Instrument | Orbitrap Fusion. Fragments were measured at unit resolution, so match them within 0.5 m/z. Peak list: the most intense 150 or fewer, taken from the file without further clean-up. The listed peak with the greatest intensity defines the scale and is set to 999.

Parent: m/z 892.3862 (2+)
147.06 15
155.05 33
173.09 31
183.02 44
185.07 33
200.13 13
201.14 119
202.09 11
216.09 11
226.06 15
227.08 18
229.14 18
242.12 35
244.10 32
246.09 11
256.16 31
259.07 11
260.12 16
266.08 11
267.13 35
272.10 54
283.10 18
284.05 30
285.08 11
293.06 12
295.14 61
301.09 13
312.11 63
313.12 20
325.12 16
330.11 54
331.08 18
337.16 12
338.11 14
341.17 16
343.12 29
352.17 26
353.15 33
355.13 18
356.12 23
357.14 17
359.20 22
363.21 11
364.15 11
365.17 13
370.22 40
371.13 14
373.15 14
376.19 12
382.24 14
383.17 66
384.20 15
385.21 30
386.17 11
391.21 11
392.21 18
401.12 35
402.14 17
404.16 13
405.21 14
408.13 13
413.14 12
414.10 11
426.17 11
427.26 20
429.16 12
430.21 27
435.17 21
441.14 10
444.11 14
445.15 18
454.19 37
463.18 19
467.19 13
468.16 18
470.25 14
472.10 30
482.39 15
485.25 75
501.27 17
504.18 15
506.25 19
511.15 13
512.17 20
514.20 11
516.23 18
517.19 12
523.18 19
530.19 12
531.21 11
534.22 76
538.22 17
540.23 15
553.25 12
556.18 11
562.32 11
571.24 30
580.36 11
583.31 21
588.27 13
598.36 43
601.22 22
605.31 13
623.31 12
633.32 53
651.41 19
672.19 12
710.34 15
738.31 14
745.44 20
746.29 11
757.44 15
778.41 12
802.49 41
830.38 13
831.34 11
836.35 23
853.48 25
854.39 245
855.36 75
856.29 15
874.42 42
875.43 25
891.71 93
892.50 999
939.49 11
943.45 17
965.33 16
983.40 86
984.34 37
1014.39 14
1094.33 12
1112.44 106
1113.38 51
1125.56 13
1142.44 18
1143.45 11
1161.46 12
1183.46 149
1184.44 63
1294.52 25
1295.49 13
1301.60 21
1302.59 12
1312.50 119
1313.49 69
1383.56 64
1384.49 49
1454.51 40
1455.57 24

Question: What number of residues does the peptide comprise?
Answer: Number of residues: 16.

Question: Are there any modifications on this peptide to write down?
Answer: Yes, this peptide carries a heavy SILAC label on R16.

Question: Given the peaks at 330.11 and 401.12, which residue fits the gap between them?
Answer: The residue matching the gap of 71.01 is alanine (A), residue mass 71.04.

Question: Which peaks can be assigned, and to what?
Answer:
mz,ion
185.07,y1+ +R(+10)
256.16,y2+ +A
385.21,y3+ +E
514.20,y4+ +E
571.24,y5+ +G
757.44,y6+ +W
854.39,y7+ +P
983.40,y8+ +E
1112.44,y9+ +E
1183.46,y10+ +A
1312.50,y11+ +E
1383.56,y12+ +A
1454.51,y13+ +A
201.14,b2+ +EA
330.11,b3+ +E
401.12,b4+ +A
472.10,b5+ +A
601.22,b6+ +E
672.19,b7+ +A
553.25,y5-H2O+
836.35,y7-H2O+
965.33,y8-H2O+
1294.52,y11-H2O+
183.02,b2-H2O+
312.11,b3-H2O+
383.17,b4-H2O+
454.19,b5-H2O+
173.09,a2+
373.15,a4+
444.11,a5+
384.20,b4-H2O+ M+1
386.17,y3+ M+1
855.36,y7+ M+1
984.34,y8+ M+1
1113.38,y9+ M+1
1184.44,y10+ M+1
1313.49,y11+ M+1
1384.49,y12+ M+1
1455.57,y13+ M+1

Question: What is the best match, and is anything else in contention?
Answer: EAEAAEAEEPWGEEAR(+10) (0.99)

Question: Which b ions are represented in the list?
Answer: b2, b3, b4, b5, b6 and b7.

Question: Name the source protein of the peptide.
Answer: Menin (MEN1, O00255), residues 461 to 476.

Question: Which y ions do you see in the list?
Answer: y1, y2, y3, y4, y5, y6, y7, y8, y9, y10, y11, y12 and y13.

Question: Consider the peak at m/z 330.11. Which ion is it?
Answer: The m/z 330.11 peak is b3+, meaning the first 3 residues (EAE), charge 1+.